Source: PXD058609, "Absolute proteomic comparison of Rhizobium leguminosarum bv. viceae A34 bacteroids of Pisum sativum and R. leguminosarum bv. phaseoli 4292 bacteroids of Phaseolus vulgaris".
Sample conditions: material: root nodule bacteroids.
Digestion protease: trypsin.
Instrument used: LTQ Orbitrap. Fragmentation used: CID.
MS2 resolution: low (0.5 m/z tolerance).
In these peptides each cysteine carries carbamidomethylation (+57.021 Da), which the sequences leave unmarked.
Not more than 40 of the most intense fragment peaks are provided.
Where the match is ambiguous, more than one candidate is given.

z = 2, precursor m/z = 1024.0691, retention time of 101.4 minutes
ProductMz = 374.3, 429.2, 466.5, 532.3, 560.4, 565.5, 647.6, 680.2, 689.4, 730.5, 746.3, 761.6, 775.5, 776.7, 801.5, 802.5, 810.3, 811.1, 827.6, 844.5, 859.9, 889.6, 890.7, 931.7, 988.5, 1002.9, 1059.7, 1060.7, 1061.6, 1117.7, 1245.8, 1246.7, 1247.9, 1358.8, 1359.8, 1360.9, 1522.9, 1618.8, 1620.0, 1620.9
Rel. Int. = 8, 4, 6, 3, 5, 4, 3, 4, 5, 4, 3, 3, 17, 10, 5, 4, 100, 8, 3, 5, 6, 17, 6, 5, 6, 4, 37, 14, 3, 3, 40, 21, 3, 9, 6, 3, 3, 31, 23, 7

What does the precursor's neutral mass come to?
The value is 2046.124 Da, the product of (m/z − 1.00728) and 2.

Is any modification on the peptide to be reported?
Yes, report cyclisation to pyroglutamate on the N-terminus.

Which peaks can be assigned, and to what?
466.5 y(3), 565.5 y(4), 775.5 y(6), 889.6 y(7), 1059.7 y(9), 1245.8 y(10), 1358.8 y(11), 680.2 y(11)²⁺, 761.6 y(12)²⁺, 1618.8 y(13), 810.3 y(13)²⁺, 429.2 b(4), 689.4 b(6), 802.5 b(7), 988.5 b(8), 890.7 y(7) 13C, 1060.7 y(9) 13C, 1246.7 y(10) 13C, 1359.8 y(11) 13C, 1620.0 y(13) 13C

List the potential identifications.
[Gln->pyro-Glu]-QFAVPYLWGLNPIVYRK [secure]

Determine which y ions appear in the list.
y3, y4, y6, y7, y9, y10, y11, y12 and y13.